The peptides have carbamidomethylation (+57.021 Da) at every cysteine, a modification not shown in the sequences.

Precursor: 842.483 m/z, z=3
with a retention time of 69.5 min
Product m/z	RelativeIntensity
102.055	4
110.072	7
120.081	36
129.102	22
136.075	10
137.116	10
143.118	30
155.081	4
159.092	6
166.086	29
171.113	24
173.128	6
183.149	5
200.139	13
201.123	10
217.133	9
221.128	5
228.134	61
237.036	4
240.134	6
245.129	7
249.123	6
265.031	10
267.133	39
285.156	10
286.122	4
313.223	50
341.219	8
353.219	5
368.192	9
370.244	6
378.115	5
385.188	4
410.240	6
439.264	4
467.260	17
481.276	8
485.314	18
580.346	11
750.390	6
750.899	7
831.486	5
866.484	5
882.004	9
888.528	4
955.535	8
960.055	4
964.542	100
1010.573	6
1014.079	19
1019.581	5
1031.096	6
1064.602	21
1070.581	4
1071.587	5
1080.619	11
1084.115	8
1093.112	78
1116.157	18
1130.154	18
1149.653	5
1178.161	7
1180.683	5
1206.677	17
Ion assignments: y(18)++ at 964.542; y(21)++ at 1093.112; b(3) at 228.134; a(4) at 313.223; y(2) at 267.133; imm. F at 120.081; a(2) at 143.118; y(1) at 166.086; b(2) at 171.113; y(20)++ at 1064.602; y(19)++ at 1014.079; b(23)++ at 1130.154; y(24)++ at 1206.677; a(3) at 200.139; b(7)-H2O at 580.346; b(22)++ at 1080.619; int GGIG at 285.156; int TV at 201.123; b(6)-H2O at 481.276; y(18)-H2O++ at 955.535; b(4) at 341.219; y(21)-H2O++ at 1084.115; y(23)++ at 1178.161; y(7) at 750.390; y(2)-H2O at 249.123; int TV-CO at 173.128; y(16)++ at 866.484; b(24)++ at 1180.683; y(22)++ at 1149.653; int VPVG at 353.219; int PGMV at 385.188; imm. E at 102.055; int PGM at 286.122; int PG at 155.081; b(18)++ at 888.528
Peptide: IGGIGTVPVGRVETGILRPGMVVTF, probability 0.99
Mods: none
Molecular formula: C114H193N31O31S
Backbone bonds with an ion: 12 of 24

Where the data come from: The sample analysed here came from Homo sapiens. Sample details: strain: MCF-7; material: cell lysate; method: SILAC, Q Exactive; silac pair: MCF-7 vs MCF-7 control. Fragmentation by HCD.